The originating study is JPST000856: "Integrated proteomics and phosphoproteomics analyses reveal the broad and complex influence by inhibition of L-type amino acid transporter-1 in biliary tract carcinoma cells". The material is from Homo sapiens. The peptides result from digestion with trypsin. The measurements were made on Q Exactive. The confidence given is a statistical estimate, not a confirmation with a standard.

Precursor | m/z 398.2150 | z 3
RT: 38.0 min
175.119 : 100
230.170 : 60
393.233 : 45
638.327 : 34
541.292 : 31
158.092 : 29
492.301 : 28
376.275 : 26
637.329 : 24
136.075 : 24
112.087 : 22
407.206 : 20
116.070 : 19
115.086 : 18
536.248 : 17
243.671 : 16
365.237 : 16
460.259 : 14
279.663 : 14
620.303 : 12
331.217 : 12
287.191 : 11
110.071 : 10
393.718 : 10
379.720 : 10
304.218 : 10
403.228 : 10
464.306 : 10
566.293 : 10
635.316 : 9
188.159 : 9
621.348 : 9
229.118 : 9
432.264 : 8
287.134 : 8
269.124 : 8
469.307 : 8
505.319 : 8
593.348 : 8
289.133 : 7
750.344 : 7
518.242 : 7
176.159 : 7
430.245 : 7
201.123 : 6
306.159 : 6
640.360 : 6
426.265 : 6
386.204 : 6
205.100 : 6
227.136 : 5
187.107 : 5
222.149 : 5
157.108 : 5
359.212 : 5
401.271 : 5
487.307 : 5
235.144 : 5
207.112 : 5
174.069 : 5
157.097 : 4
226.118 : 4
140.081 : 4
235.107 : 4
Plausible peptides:
- (tmt)-GRDVETMR (prob. 0.99)
Formula: C45[13C]4H86N15[15N]O16S
Bonds covered: 7 of 7
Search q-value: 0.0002
Species: Homo sapiens
Order taken from the database: none
Annotation: R-NH3 immonium at 112.087, y1-H2O+ at 157.108, y1-NH3+ at 158.092, y1+ at 175.119, b2++ at 222.149, whole tag at 230.170, b3++ at 279.663, b1+ at 287.191, y2-NH3+ at 289.133, y2+ at 306.159, b5++ at 393.718, y3+ at 407.206, b2-NH3+ at 426.265, y4-H2O+ at 518.242, y4+ at 536.248, b3-NH3+ at 541.292, y5+ at 635.316, b4-NH3+ at 640.360, y6+ at 750.344